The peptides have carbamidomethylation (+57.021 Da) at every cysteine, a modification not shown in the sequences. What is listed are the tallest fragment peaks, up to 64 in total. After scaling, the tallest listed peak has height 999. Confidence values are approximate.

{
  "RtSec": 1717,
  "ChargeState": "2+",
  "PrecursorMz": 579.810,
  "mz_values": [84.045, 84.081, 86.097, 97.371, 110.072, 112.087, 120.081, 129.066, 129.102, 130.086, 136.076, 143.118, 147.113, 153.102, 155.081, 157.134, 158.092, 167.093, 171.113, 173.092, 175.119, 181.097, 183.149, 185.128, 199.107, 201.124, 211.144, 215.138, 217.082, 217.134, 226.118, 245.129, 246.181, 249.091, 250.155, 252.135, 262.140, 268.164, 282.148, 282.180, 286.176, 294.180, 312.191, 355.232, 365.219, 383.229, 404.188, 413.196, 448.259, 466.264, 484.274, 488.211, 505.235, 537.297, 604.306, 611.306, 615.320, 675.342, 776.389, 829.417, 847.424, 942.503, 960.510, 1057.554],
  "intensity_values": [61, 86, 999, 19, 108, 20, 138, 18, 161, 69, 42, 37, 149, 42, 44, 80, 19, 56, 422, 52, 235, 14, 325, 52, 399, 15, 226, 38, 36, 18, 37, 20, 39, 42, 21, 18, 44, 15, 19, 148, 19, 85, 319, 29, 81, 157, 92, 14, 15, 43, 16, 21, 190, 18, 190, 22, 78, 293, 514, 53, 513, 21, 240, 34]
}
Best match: TPLATAVTGGDR
Confidence in the match: 99%
Modifications: none
Matched intensity: 81%
Bonds covered: 9 of 11
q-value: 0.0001
Measured neutral mass: 1157.605 Da
Residues the ladder does not order: G9-D11
What each peak is:
| m/z | ion |
|---|---|
| 86.097 | imm(L/I) |
| 776.389 | y(8) |
| 847.424 | y(9) |
| 171.113 | a(2) |
| 199.107 | b(2) |
| 183.149 | int(PL-CO) |
| 312.191 | b(3) |
| 675.342 | y(7) |
| 960.510 | y(10) |
| 175.119 | y(1) |
| 211.144 | int(PL) |
| 505.235 | y(5) |
| 604.306 | y(6) |
| 383.229 | b(4) |
| 282.180 | int(PLA) |
| 404.188 | y(4) |
| 294.180 | b(3)-H2O |
| 365.219 | b(4)-H2O |
| 157.134 | int(LA-CO) |
| 829.417 | y(9)-H2O |
| 185.128 | int(LA) |
| 173.092 | int(AT) |
| 155.081 | int(AT-H2O) |
| 466.264 | b(5)-H2O |
| 1057.554 | y(11) |
| 355.232 | a(4) |
| 488.211 | y(5)-NH3 |
| 942.503 | y(10)-H2O |
| 112.087 | imm(R-NH3) |
| 158.092 | y(1)-NH3 |
| 286.176 | int(LAT) |
| 537.297 | b(6)-H2O |
| 484.274 | b(5) |
| 268.164 | int(LAT-H2O) |
| 201.124 | int(VT) |
| 181.097 | b(2)-H2O |

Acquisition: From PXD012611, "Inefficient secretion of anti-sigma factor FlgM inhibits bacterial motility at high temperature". Source species: Escherichia coli. Sample conditions: run type: fraction series; material: cells; pool: peptides of all growth temperatures (37°C and 42°C); extract: high pH reversed-phase peptide fraction. Digestion protease: trypsin. Tandem mass spectra were obtained on Q Exactive.